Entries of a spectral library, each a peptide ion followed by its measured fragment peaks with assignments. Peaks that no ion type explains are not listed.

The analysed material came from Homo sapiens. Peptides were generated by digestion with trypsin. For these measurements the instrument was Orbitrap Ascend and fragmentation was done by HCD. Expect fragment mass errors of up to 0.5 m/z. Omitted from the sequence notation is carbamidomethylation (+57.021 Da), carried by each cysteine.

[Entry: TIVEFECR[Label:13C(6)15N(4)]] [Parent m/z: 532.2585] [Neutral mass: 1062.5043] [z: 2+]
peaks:
120.19 (I=7) Imm-F; 185.16 (I=8) y1; 187.13 (I=65) a2; 215.11 (I=24) b2; 314.15 (I=4) b3; 327.18 (I=4) y2-18; 345.09 (I=7) y2; 474.19 (I=6) y3; 603.33 (I=3) y4-18; 621.24 (I=27) y4;
732.36 (I=4) y5-18; 750.36 (I=39) y5; 831.38 (I=3) y6-18; 849.44 (I=100) y6
Estimated confidence: 0.99

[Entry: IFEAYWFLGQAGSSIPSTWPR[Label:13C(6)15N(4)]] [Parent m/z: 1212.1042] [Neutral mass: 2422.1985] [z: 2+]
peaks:
159.08 (I=9) Imm-W; 233.15 (I=13) a2; 261.09 (I=11) b2; 282.09 (I=21) y2; 390.12 (I=12) b3; 468.18 (I=13) y3; 569.33 (I=12) y4; 624.32 (I=9) b5; 656.37 (I=9) y5; 735.44 (I=10) y6-18;
753.40 (I=100) y6; 782.41 (I=12) a6; 810.46 (I=12) b6; 866.44 (I=17) y7; 929.47 (I=10) a7; 953.54 (I=18) y8; 957.58 (I=20) b7; 1040.57 (I=17) y9; 1070.64 (I=12) b8; 1097.60 (I=51) y10;
1168.62 (I=40) y11; 1296.56 (I=13) y12; 1353.67 (I=85) y13; 1354.74 (I=9) y13 isotope; 1466.72 (I=40) y14; 1613.78 (I=52) y15; 1799.87 (I=26) y16; 1962.88 (I=11) y17
Estimated confidence: 0.99